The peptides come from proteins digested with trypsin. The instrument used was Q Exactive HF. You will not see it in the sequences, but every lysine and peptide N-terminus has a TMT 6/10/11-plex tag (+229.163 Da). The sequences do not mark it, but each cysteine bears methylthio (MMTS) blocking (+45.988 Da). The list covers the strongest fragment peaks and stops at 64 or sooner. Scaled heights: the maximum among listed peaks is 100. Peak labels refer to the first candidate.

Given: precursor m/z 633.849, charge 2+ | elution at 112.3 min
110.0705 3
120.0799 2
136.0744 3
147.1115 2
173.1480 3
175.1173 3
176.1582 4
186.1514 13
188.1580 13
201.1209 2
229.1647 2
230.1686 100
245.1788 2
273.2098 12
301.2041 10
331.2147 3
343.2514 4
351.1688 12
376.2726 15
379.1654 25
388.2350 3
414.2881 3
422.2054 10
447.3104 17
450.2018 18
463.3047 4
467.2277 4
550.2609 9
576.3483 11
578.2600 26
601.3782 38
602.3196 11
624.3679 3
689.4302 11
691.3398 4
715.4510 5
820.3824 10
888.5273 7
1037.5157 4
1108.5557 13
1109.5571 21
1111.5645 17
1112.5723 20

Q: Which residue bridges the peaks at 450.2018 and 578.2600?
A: For a gap of 128.0582, the match is glutamine (Q), with residue mass 128.0586.

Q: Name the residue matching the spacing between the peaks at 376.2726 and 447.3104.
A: The separation is 71.0378, consistent with alanine (A) at residue mass 71.0371.

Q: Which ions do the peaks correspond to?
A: cleaved tag (230.17); a(1) (351.17); y(1) (376.27); b(1) (379.17); a(2) (422.21); y(2) (447.31); b(2) (450.20); a(3) (550.26); y(3) (576.35); b(3) (578.26); y(4) (689.43); b(4) (691.34); b(5) (820.38); y(6) (888.53)

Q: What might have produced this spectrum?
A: CAQIEAK, probability 0.99

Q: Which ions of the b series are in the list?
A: b1, b2, b3, b4 and b5.